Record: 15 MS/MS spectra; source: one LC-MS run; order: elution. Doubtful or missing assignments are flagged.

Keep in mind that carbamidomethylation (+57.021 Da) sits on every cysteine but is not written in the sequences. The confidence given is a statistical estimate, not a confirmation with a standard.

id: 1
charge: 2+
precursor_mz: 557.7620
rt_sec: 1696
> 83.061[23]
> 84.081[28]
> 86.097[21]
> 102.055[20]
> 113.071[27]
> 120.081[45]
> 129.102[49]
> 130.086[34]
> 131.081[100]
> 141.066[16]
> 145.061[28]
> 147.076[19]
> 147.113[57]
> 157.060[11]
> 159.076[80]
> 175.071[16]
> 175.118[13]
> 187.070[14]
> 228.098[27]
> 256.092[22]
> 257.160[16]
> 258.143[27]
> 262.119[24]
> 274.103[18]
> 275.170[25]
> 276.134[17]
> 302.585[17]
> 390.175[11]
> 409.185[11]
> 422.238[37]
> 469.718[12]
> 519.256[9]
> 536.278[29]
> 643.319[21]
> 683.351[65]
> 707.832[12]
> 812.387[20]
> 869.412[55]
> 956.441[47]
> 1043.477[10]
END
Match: ASSGEFNFQK
Estimated probability: 0.99
Peaks accounted for:
  131.081 a2+
  159.076 b2+
  683.351 y5+
  147.113 y1+
  869.412 y7+
  129.102 y1-H2O+
  956.441 y8+
  120.081 immonium F
  422.238 y3+
  130.086 y1-NH3+
  536.278 y4+
  145.061 int(SG)
  84.081 immonium K-NH3
  258.143 y2-NH3+
  228.098 b3-H2O+
  275.170 y2+
  262.119 int(FN)
  256.092 int(SGE-H2O)
  102.055 immonium E
  812.387 y6+
  147.076 int(SS-CO)
  274.103 int(SGE)
  276.134 int(FQ)
  257.160 y2-H2O+
  141.066 b2-H2O+
  175.071 int(SS)
  187.070 int(GE)
  469.718 y8-H2O++
  157.060 int(SS-H2O)
  409.185 int(FNF)
  390.175 int(NFQ)
  1043.477 y9+
  519.256 y4-NH3+

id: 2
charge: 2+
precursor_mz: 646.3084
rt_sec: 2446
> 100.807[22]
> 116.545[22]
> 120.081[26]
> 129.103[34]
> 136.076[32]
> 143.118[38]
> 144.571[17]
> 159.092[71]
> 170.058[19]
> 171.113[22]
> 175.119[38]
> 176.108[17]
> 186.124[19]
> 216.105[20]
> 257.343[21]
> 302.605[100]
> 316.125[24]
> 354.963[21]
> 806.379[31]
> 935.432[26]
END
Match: AVWEAENM(ox)LGR
Estimated probability: 0.90
Peaks accounted for:
  159.092 immonium W
  143.118 a2+
  175.119 y1+
  806.379 y7+
  935.432 y8+
  171.113 b2+

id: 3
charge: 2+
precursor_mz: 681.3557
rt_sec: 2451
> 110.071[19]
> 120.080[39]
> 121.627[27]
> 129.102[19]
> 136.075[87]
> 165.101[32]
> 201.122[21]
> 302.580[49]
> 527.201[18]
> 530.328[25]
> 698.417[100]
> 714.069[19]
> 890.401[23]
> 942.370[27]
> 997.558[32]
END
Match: NSYGELPAAQIAK
Estimated probability: 0.90
Peaks accounted for:
  698.417 y7+
  136.075 immonium Y
  997.558 y10+
  530.328 y5+
  201.122 y2-NH3+
  129.102 y1-H2O+

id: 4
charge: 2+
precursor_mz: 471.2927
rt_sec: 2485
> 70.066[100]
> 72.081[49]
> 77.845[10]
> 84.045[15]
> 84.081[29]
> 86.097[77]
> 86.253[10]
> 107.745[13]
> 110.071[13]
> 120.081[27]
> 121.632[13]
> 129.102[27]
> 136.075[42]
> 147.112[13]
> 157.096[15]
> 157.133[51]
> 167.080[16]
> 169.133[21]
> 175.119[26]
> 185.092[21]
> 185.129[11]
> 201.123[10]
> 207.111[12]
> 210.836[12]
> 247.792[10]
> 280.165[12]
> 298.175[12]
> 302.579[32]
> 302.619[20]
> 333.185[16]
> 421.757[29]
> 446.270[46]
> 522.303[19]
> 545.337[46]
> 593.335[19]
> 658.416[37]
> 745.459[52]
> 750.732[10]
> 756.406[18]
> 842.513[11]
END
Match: VPSLVISAR
Estimated probability: 0.99
Peaks accounted for:
  70.066 immonium P
  86.097 immonium L/I
  745.459 y7+
  72.081 immonium V
  446.270 y4+
  545.337 y5+
  658.416 y6+
  421.757 y8++
  175.119 y1+
  185.092 int(PS)
  169.133 a2+
  333.185 y3+
  167.080 int(PS-H2O)
  157.096 int(PS-CO)
  280.165 int(PSL-H2O)
  298.175 int(PSL)
  842.513 y8+
  201.123 int(SL)

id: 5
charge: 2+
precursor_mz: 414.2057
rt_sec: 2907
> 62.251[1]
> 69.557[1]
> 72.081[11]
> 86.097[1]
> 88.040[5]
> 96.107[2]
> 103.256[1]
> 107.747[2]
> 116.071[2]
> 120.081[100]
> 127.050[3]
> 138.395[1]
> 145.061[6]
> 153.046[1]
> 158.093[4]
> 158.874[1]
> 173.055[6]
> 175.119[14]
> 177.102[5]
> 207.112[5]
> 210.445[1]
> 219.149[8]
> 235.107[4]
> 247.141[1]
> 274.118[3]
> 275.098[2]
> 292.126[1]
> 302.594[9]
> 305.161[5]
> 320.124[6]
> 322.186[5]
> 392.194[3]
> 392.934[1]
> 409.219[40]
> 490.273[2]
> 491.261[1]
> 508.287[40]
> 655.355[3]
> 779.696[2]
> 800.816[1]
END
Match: DGFVSFR
Estimated probability: 0.99
Peaks accounted for:
  120.081 immonium F
  508.287 y4+
  409.219 y3+
  175.119 y1+
  72.081 immonium V
  173.055 b2+
  320.124 b3+
  145.061 a2+
  88.040 a1+
  322.186 y2+
  305.161 y2-NH3+
  207.112 int(SF-CO)
  158.093 y1-NH3+
  235.107 int(SF)
  392.194 y3-NH3+
  655.355 y5+
  490.273 y4-H2O+
  491.261 y4-NH3+
  292.126 a3+

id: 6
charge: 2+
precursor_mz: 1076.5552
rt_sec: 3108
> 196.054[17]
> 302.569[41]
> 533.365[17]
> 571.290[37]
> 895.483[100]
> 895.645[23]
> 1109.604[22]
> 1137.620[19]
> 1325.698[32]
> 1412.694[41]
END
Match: VVAENNLSSELTPAGVGGGGAPR
Estimated probability: 0.60
Peaks accounted for:
  895.483 y11+
  1412.694 y16+
  571.290 y7+
  1325.698 y15+
  1109.604 y13+

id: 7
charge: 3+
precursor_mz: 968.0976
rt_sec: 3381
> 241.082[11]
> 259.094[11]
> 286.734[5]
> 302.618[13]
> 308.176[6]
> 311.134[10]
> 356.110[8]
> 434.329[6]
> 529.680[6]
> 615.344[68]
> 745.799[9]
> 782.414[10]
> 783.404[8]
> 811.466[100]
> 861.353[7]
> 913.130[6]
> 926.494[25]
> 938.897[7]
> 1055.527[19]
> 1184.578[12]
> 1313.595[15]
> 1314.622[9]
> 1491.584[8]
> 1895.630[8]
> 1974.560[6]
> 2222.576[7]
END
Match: EAQGEDVKMEDEEVEEEDPVPELTR
Estimated probability: 0.90
Peaks accounted for:
  811.466 y7+
  615.344 y5+
  926.494 y8+
  1055.527 y9+
  1184.578 y10+
  259.094 int(EE)
  241.082 int(EE-H2O)
  311.134 b3-H2O+
  745.799 b13++
  308.176 y5++

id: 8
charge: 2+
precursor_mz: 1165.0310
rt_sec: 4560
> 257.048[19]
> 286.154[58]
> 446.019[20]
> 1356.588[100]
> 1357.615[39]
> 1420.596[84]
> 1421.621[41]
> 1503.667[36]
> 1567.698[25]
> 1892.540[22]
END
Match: VWLAEYFPEDSNGGNLSM(ox)AGR
Estimated probability: 0.60
Peaks accounted for:
  1420.596 y14+
  286.154 b2+
  1567.698 y15+

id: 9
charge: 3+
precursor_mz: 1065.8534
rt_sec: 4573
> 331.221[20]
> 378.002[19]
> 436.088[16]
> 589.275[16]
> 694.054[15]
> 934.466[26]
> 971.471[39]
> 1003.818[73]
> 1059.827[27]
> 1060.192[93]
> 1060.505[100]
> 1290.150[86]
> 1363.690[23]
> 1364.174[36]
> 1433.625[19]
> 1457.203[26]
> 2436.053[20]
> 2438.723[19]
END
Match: WPGEFPEKLEDAVEELHVSGQFAPGDRR
Estimated probability: 0.60
Peaks accounted for:
  1060.192 p-NH3+++
  1290.150 y23++
  971.471 b8+
  934.466 y17++
  1363.690 y24++
  331.221 y2+

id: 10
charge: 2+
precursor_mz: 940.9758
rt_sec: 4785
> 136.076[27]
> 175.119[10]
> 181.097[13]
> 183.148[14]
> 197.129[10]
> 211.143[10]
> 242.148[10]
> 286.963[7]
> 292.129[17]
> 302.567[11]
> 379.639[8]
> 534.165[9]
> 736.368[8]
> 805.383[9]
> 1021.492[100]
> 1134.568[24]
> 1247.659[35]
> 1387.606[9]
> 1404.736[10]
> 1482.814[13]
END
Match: YQENVLIPFVDDSVSR
Estimated probability: 0.90
Peaks accounted for:
  1021.492 y9+
  1247.659 y11+
  136.076 immonium Y
  1134.568 y10+
  292.129 b2+
  183.148 int(IP-CO)
  175.119 y1+
  211.143 int(IP)

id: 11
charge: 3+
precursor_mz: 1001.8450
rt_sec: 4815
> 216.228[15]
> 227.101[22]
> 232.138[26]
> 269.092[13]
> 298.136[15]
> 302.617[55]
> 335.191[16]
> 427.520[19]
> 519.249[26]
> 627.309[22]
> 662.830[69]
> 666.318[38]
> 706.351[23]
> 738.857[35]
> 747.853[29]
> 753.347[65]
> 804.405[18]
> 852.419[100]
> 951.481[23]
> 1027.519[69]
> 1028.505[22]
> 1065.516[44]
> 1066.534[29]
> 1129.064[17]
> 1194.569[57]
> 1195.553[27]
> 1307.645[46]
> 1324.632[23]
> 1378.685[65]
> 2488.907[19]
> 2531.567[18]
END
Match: YVGTLHEINPEASTIALENVVSFGTEGR
Estimated probability: 0.99
Peaks accounted for:
  852.419 y8+
  662.830 b12++
  1027.519 b9+
  1378.685 y13+
  753.347 y7+
  1194.569 y11+
  1307.645 y12+
  1065.516 y10+
  666.318 y6+
  747.853 b14-H2O++
  232.138 y2+
  519.249 y5+
  706.351 b13++
  1324.632 b12+
  951.481 y9+
  627.309 b11++
  227.101 int(PE)
  804.405 b15-H2O++
  298.136 int(PEA)

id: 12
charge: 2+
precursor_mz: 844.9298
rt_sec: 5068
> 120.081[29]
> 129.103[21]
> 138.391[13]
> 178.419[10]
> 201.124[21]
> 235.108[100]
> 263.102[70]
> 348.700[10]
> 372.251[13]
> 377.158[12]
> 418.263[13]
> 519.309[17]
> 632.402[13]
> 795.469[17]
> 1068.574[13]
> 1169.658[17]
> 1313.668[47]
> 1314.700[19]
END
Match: DFLSGTCLYLTSLAK
Estimated probability: 0.99
Peaks accounted for:
  235.108 a2+
  263.102 b2+
  1313.668 y12+
  120.081 immonium F
  129.103 y1-H2O+
  201.124 y2-NH3+
  519.309 y5+
  795.469 y7+
  632.402 y6+
  1068.574 y9+
  418.263 y4+

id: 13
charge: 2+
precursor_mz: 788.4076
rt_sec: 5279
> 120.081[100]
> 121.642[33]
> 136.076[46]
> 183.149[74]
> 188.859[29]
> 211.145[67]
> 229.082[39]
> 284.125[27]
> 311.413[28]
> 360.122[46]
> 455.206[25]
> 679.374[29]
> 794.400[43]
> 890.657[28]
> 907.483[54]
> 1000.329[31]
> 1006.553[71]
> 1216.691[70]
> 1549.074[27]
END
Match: (ac)-ADMPIVLDGGTGFLK
Estimated probability: 0.90
Peaks accounted for:
  120.081 immonium F
  183.149 int(PI-CO)
  1006.553 y10+
  1216.691 y12+
  211.145 int(PI)
  907.483 y9+
  360.122 b3+
  794.400 y8+
  229.082 b2+
  679.374 y7+

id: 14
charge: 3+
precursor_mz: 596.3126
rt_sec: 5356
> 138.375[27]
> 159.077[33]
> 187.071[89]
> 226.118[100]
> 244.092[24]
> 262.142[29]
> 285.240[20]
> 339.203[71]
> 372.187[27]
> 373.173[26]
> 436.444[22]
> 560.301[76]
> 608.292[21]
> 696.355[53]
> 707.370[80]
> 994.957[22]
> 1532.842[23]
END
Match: DAVPQLIEDVFGLQDK
Estimated probability: 0.90
Peaks accounted for:
  226.118 int(PQ)
  187.071 b2+
  707.370 y6+
  560.301 y5+
  339.203 int(PQL)
  696.355 int(PQLIED)
  159.077 a2+
  262.142 y2+
  372.187 y3-H2O+
  373.173 y3-NH3+
  244.092 int(QD)

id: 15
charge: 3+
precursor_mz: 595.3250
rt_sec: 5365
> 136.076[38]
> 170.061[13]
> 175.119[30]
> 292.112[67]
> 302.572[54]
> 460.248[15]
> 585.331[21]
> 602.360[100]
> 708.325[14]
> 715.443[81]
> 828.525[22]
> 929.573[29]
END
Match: QTYYDALTLINSLLR
Estimated probability: 0.90
Peaks accounted for:
  602.360 y5+
  715.443 y6+
  136.076 immonium Y
  175.119 y1+
  929.573 y8+
  828.525 y7+
  585.331 y5-NH3+

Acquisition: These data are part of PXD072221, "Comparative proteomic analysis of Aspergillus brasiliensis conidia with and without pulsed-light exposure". The sample under study is from Aspergillus brasiliensis CBS 101740. Experimental condition: strain: CBS 101740; material: conidia; treatment: untreated control; dose: 0 J/cm2. Protein digestion was performed with trypsin. MS/MS acquired on Q Exactive HF.